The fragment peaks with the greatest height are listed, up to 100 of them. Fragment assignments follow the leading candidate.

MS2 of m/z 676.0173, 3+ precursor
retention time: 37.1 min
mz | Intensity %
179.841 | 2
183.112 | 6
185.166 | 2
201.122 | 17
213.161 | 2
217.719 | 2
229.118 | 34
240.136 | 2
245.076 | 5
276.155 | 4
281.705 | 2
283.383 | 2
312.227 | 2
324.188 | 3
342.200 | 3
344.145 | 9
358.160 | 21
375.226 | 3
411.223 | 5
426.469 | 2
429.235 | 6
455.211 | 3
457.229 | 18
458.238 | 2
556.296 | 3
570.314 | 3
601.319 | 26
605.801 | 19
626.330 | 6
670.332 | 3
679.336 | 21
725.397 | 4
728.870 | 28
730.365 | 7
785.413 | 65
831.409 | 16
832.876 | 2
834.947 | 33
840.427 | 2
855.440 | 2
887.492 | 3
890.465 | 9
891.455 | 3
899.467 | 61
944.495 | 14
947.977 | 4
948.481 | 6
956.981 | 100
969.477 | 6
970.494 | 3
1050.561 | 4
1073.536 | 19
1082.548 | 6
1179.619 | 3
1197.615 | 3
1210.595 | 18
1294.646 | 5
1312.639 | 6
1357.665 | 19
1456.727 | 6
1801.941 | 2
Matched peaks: 276.155: y2+ +EK; 375.226: y3+ +V; 601.319: y5+ +PE; 730.365: y6+ +Q[+0.9840]; 831.409: y7+ +T; 944.495: y8+ +L; 1073.536: y9+ +E; 1210.595: y10+ +H; 605.801: y10++; 1357.665: y11+ +F; 679.336: y11++; 1456.727: y12+ +V; 728.870: y12++; 785.413: y13++ +I; 834.947: y14++ +V; 899.467: y15++ +E; 956.981: y16++ +D; 229.118: b2+ +ID; 358.160: b3+ +E; 457.229: b4+ +V; 570.314: b5+ +I; 1082.548: b9+; 890.465: y15-H2O++; 947.977: y16-H2O++; 201.122: a2+; 429.235: a4+; 185.166: int VI-CO; 213.161: int VI; 245.076: int DE; 312.227: int VIV; 342.200: int EVI; 344.145: int DEV; 455.211: int Q[+0.9840]PEV; 948.481: y16-H2O++ 13C
Suggested sequence: IDEVIVFHELTQ[+0.9840]PEVEK
Confidence: very strong
Modifications: deamidation on Q12; Formula: C92H144N20O31; Monoisotopic mass: 2025.0306 Da; Cleavages seen: 14 of 16; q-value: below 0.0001; Taxon: Ferrimicrobium acidiphilum; Order taken from the database: P13-E14, E16-K17

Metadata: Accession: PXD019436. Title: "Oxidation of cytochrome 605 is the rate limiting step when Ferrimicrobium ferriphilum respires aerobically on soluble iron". The specimen is from Ferrimicrobium acidiphilum DSM 19497. Sample details: strain: DSM 19497; material: cells. Protein cleavage by trypsin. Run on Orbitrap Fusion, fragmented with HCD.